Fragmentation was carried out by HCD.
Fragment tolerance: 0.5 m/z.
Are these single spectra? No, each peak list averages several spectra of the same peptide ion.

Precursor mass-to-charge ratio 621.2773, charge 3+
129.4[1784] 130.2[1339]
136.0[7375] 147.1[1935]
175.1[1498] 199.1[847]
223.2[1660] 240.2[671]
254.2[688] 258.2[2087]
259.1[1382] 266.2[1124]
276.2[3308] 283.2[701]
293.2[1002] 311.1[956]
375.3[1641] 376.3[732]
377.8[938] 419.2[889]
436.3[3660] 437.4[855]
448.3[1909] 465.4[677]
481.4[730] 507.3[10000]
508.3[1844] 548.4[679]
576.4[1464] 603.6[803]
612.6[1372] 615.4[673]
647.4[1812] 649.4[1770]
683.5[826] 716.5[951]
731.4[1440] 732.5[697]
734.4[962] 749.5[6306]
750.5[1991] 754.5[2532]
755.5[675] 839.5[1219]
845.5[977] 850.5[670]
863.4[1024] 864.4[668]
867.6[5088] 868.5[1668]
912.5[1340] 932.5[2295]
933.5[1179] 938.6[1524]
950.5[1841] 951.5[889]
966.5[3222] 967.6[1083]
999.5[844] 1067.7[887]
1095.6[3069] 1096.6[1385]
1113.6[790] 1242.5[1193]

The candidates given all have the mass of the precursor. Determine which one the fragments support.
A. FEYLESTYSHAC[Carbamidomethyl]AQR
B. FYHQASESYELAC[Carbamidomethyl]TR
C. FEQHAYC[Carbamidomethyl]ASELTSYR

Option B: FYHQASESYELAC[Carbamidomethyl]TR.

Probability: 0.99
Labelled peaks:
imm. Y	136.0
y1	175.1
y4^2	254.2
y2-H2O	258.2
y2	276.2
a2	283.2
b2-H2O	293.2
b2	311.1
y6^2	375.3
y3-NH3	419.2
y3	436.3
y3+i	437.4
b3	448.3
y4	507.3
y4+i	508.3
b4	576.4
precursor-H2O^3	615.4
b5	647.4
b6-H2O	716.5
y6-H2O	731.4
b6	734.4
y6	749.5
y6+i	750.5
b7-H2O	845.5
b7	863.4
b7+i	864.4
y7	912.5
b8-H2O	932.5
b8-H2O+i	933.5
b8	950.5
b8+i	951.5
y8	999.5
b9	1113.6
b10	1242.5